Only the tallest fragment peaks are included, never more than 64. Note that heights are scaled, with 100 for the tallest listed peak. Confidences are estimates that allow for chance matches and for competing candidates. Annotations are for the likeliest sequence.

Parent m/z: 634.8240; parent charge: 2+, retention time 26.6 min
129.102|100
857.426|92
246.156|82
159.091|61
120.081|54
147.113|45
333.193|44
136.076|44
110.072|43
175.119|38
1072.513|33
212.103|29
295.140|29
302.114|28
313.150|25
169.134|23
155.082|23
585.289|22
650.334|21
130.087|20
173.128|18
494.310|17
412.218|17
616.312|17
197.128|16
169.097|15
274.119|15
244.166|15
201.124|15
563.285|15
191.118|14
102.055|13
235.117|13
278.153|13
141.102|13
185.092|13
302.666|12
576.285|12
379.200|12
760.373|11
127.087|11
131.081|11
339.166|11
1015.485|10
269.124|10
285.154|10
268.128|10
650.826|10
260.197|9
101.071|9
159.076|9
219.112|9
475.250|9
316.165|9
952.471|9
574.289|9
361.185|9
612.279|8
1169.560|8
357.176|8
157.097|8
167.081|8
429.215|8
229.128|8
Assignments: imm. W (159.09), a2 (169.13), y1 (175.12), b2 (197.13), int. PGG (212.10), y2-NH3 (229.13), y2 (246.16), int. PGGT (313.15), y3 (361.19), b5 (412.22), y7^2 (429.22), y5 (574.29), y11-H2O^2 (576.29), y11^2 (585.29), int. PWNVD (612.28), y6 (760.37), y7 (857.43), y9 (1015.49), y10 (1072.51), y11 (1169.56)
Putative peptide: VPGGTPWNVDAR
Match probability: 99%
PTMs: none | Elemental formula: C56H85N17O17 | Theoretical neutral mass: 1267.6309 Da | Precursor mass error: +2.0 ppm | Explained intensity: 38% | Cleavages seen: 9 of 11 | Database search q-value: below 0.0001 | Species: Echinococcus multilocularis | Neutral mass: 1267.633 Da

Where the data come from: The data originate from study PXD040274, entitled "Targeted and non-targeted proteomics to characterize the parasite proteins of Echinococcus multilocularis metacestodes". Source organism: Echinococcus multilocularis. Recorded for this sample: material: metacestode vesicle tissue; method: nanoLC C18, Q Exactive, data-dependent label-free. Proteolysis: trypsin. Fragmented using HCD.